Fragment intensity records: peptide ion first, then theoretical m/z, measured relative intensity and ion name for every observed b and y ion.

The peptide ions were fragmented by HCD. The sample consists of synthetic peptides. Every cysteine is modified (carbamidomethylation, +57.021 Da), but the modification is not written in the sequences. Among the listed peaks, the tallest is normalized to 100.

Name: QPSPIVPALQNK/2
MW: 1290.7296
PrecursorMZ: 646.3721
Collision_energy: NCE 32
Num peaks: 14
147.113 9 y1
226.119 9 b2
261.156 15 y2
313.151 4 b3
335.698 2 y6^2+
389.214 8 y3
490.300 5 y9^2+
502.298 8 y4
573.336 3 y5
670.388 100 y6
769.457 25 y7
882.541 3 y8
979.594 8 y9
1066.625 8 y10

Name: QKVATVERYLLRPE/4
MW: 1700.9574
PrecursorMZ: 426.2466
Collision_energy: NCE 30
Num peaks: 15
148.060 2 y1
245.113 12 y2
356.229 3 b3
401.214 8 y3
473.777 16 y7^2+
514.298 17 y4
525.307 4 y13^3+
528.314 2 b5
538.298 100 y8^2+
587.833 82 y9^2+
627.382 4 y5
638.356 45 y10^2+
673.875 38 y11^2+
723.409 24 y12^2+
790.446 5 y6

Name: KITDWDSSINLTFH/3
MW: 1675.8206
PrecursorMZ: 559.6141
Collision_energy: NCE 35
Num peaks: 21
156.077 100 y1
242.186 7 b2
259.142 2 y4^2+
303.145 49 y2
316.164 2 y5^2+
322.674 4 b5^2+
343.234 6 b3
380.187 4 b6^2+
404.193 41 y3
423.703 2 b7^2+
458.261 18 b4
517.277 24 y4
631.320 69 y5
644.340 11 b5
744.404 14 y6
759.367 25 b6
831.436 6 y7
846.399 9 b7
918.468 3 y8
933.431 30 b8
1046.515 4 b9

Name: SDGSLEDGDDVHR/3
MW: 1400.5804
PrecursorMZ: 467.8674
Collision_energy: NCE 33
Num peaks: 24
156.593 3 y2^2+
175.119 44 y1
203.066 70 b2
206.127 9 y3^2+
260.088 26 b3
263.640 7 y4^2+
312.178 42 y2
321.154 5 y5^2+
347.120 6 b4
349.664 17 y6^2+
407.178 19 y7^2+
411.246 40 y3
460.204 1 b5
471.699 14 y8^2+
526.273 41 y4
528.241 13 y9^2+
571.757 4 y10^2+
600.268 6 y11^2+
641.300 15 y5
657.781 2 y12^2+
698.322 68 y6
813.349 100 y7
942.391 64 y8
1055.475 6 y9

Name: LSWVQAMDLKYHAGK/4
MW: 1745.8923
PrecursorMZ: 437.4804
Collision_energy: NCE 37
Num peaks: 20
147.113 74 y1
201.123 65 b2
204.134 70 y2
206.619 3 y4^2+
275.171 72 y3
352.198 20 y6^2+
387.203 22 b3
408.740 33 y7^2+
412.230 65 y4
466.253 32 y8^2+
486.271 16 b4
531.774 11 y9^2+
567.292 15 y10^2+
575.294 100 y5
685.367 6 b6
703.389 62 y6
816.473 31 y7
931.500 36 y8
1062.540 13 y9
1133.577 20 y10

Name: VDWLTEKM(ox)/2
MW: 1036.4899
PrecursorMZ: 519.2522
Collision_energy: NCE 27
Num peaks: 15
166.053 26 y1
215.103 34 b2
294.148 20 y2
401.182 41 b3
412.205 24 y6^2+
423.191 15 y3
469.718 2 y7^2+
514.266 8 b4
524.238 100 y4
615.314 2 b5
637.323 57 y5
744.356 2 b6
823.402 49 y6
872.451 4 b7
938.429 31 y7

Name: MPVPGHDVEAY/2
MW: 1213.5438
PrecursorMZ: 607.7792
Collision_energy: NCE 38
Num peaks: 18
182.081 100 y1
229.101 27 b2
253.118 23 y2
310.155 11 b6^2+
328.169 77 b3
367.668 29 b7^2+
417.202 6 b8^2+
425.222 2 b4
481.724 3 b9^2+
619.302 3 b6
733.315 9 y6
734.329 23 b7
790.337 3 y7
833.397 5 b8
887.389 44 y8
962.440 7 b9
986.458 4 y9
1033.477 2 b10

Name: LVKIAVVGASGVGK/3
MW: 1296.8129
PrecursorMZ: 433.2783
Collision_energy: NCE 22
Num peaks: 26
147.113 1 y1
204.134 6 y2
213.160 4 b2
224.132 1 y5^2+
259.650 2 y6^2+
288.161 3 y7^2+
303.203 1 y3
312.726 6 b6^2+
337.695 20 y8^2+
360.224 8 y4
362.260 4 b7^2+
390.771 2 b8^2+
426.289 2 b9^2+
447.256 23 y5
454.339 1 b4
518.293 13 y6
525.376 11 b5
543.338 13 y12^2+
575.315 100 y7
592.872 4 y13^2+
624.444 68 b6
674.383 17 y8
723.513 6 b7
780.534 5 b8
844.489 1 y10
851.571 1 b9

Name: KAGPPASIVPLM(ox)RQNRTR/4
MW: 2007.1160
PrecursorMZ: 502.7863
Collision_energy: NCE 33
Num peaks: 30
175.119 46 y1
200.139 16 b2
257.161 10 b3
276.167 4 y2
305.171 8 b7^2+
354.214 18 b4
396.552 28 y9^3+
429.575 12 y10^3+
467.270 4 y11^3+
489.257 6 y7^2+
496.281 10 y12^3+
519.960 2 y13^3+
522.303 12 b6
526.292 4 b15^3+
545.799 6 y8^2+
546.311 8 y4
552.310 36 y14^3+
584.661 64 y15^3+
594.325 100 y9^2+
603.669 28 y16^3+
609.336 40 b7
627.348 20 y17^3+
643.859 24 y10^2+
674.369 4 y5
700.401 8 y11^2+
722.420 30 b8
743.917 20 y12^2+
779.436 14 y13^2+
821.488 4 b9
827.962 50 y14^2+

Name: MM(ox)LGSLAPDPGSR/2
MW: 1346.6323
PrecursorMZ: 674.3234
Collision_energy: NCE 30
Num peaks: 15
175.119 1 y1
279.083 31 b2
392.167 8 b3
416.225 100 y4
449.189 3 b4
531.252 1 y5
536.221 2 b5
628.305 27 y6
649.305 2 b6
699.342 23 y7
720.342 2 b7
812.426 11 y8
899.458 12 y9
956.480 26 y10
1069.564 29 y11

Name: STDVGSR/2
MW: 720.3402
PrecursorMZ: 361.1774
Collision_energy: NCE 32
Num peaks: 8
175.119 26 y1
189.087 22 b2
262.151 3 y2
304.114 10 b3
319.172 68 y3
418.241 91 y4
533.268 100 y5
634.315 7 y6

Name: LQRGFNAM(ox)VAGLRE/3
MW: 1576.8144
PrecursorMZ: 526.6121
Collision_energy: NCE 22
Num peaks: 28
148.060 2 y1
242.150 3 b2
273.156 4 y5^2+
304.162 4 y2
322.690 8 y6^2+
358.696 4 b6^2+
394.214 28 b7^2+
396.208 24 y7^2+
398.251 3 b3
417.246 5 y3
431.726 14 y8^2+
467.732 95 b8^2+
474.267 67 y4
488.748 3 y9^2+
517.266 48 b9^2+
545.304 100 y5
552.785 16 b10^2+
581.295 2 b11^2+
602.341 3 b5
644.373 46 y6
668.843 5 y12^2+
715.888 1 b13^2+
716.384 10 b6
732.872 3 y13^2+
787.421 11 b7
791.408 8 y7
862.445 1 y8
934.456 9 b8

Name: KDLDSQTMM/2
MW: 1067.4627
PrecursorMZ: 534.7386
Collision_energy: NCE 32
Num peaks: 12
150.058 100 y1
244.129 9 b2
281.099 37 y2
344.169 4 b6^2+
357.213 13 b3
382.146 2 y3
394.693 11 b7^2+
472.240 25 b4
559.272 13 b5
687.331 38 b6
788.378 69 b7
919.419 14 b8